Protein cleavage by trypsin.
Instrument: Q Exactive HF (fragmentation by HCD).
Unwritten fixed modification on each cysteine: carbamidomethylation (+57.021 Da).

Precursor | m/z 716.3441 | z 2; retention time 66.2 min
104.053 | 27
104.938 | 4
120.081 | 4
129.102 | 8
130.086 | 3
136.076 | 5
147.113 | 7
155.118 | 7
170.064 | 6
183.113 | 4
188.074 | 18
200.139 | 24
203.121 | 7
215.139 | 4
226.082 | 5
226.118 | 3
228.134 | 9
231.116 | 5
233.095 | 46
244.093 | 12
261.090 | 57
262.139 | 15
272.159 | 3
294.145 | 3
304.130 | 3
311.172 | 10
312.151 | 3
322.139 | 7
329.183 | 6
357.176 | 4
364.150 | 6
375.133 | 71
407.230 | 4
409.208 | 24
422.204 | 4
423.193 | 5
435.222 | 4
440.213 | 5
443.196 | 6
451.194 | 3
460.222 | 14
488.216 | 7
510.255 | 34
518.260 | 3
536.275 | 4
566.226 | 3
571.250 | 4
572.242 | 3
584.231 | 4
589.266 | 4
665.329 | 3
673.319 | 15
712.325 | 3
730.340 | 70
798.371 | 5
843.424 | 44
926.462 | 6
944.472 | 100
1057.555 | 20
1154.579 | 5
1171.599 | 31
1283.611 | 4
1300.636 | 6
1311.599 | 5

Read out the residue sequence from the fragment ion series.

The precursor has m/z 716.3441 and charge 2+, which gives a neutral mass of 1430.674 Da.

Starting from water plus a proton (19.018), the y series reads from the C-terminus:
y1 147.113: +128.095 = K
y2 262.139: +115.026 = D
y3 409.208: +147.069 = F
y4 510.255: +101.047 = T
y5 673.319: +163.064 = Y
y6 730.340: +57.021 = G
y7 843.424: +113.084 = L/I
y8 944.472: +101.048 = T
y9 1057.555: +113.083 = L/I
y10 1171.599: +114.044 = N
y11 1300.636: +129.037 = E
How far from the last y ion to MH+? 131.04 = M

b ions in order from the N-terminus, measured from a proton (1.007):
b2 261.090: +260.083 = possibly E + M (order not shown)
b3 375.133: +114.043 = N
b4 488.216: +113.083 = L/I
b5 589.266: +101.050 = T

We match the spectrum to MENITLGYTFDK, calculated mass 1430.675 Da. Telling L from I takes more than these masses.

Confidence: 99%
Fragment assignments: 104.05 Imm-M | 120.08 Imm-F | 129.10 y1-H2O | 130.09 y1-NH3 | 136.08 Imm-Y | 147.11 y1 | 200.14 int NI-CO | 215.14 int IT | 226.08 int EN-H2O | 228.13 int NI | 233.10 a2 | 244.09 int EN | 261.09 b2 | 262.14 y2 | 272.16 int TLG | 304.13 int GYT-H2O | 311.17 int NIT-H2O | 322.14 int GYT | 329.18 int NIT | 357.18 int ENI | 364.15 int TFD | 375.13 b3 | 409.21 y3 | 435.22 int TLGY | 460.22 a4 | 488.22 b4 | 510.26 y4 | 571.25 b5-H2O | 572.24 b5-NH3 | 589.27 b5 | 673.32 y5 | 712.33 y6-H2O | 730.34 y6 | 843.42 y7 | 926.46 y8-H2O | 944.47 y8 | 1057.56 y9 | 1154.58 y10-NH3 | 1171.60 y10 | 1283.61 y11-NH3 | 1300.64 y11